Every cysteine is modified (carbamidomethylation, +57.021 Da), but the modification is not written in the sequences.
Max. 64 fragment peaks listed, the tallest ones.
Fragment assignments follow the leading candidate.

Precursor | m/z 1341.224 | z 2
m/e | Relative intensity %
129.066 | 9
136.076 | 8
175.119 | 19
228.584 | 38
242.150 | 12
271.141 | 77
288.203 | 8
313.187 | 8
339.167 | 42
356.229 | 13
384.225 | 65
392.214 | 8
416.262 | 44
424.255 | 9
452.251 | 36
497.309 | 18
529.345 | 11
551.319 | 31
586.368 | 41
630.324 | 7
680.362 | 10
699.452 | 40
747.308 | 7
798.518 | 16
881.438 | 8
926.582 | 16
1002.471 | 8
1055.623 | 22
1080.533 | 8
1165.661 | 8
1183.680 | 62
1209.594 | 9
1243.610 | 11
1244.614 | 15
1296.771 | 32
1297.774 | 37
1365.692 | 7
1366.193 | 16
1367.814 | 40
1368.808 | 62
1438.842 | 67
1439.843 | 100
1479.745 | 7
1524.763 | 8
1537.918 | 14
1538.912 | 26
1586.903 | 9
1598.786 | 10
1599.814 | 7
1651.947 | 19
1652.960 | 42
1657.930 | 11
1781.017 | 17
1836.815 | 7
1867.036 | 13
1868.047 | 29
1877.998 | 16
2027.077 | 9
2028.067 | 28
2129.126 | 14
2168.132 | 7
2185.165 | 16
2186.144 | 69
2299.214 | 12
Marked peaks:
GA internal: 129.066
y1: 175.119
QL internal: 242.150
b3: 271.141
y2: 288.203
AQL internal: 313.187
a4: 356.229
b4: 384.225
y4: 416.262
b5: 497.309
y5: 529.345
y6: 586.368
y7: 699.452
y8: 798.518
y9: 926.582
y10: 1055.623
y11-H2O: 1165.661
y11: 1183.680
b12: 1243.610
b12 isotope: 1244.614
y12: 1296.771
y12 isotope: 1297.774
y13: 1367.814
y13 isotope: 1368.808
y14: 1438.842
y14 isotope: 1439.843
y15: 1537.918
y15 isotope: 1538.912
y16: 1651.947
y18: 1867.036
y19: 2027.077
y21-NH3: 2168.132
Putative peptide: AAQLIGTCSQNVAAIQEQVLGLGALR (99%)
Modified residues: only the fixed ones
Monoisotopic mass: 2680.4330 Da
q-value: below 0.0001
Source protein: Hsp70-binding protein 1 (HSPBP1, Q9NZL4)
Order taken from the database: A1-Q3, G6-T7, S9-Q10, G23-A24

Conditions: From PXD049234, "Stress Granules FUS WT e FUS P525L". Material from Homo sapiens was analysed. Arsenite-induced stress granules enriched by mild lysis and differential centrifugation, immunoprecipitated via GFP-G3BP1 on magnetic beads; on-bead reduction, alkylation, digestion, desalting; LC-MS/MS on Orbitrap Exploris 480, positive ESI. Conditions of this sample: material: stress granule immunoprecipitate; genotype: FUS wild type; treatment: anti-GFP pull-down (GFP-G3BP1); stress: sodium arsenite 0.5 mM. The enzyme used for digestion was trypsin. Tandem mass spectra were obtained on Orbitrap Exploris 480 by means of HCD fragmentation.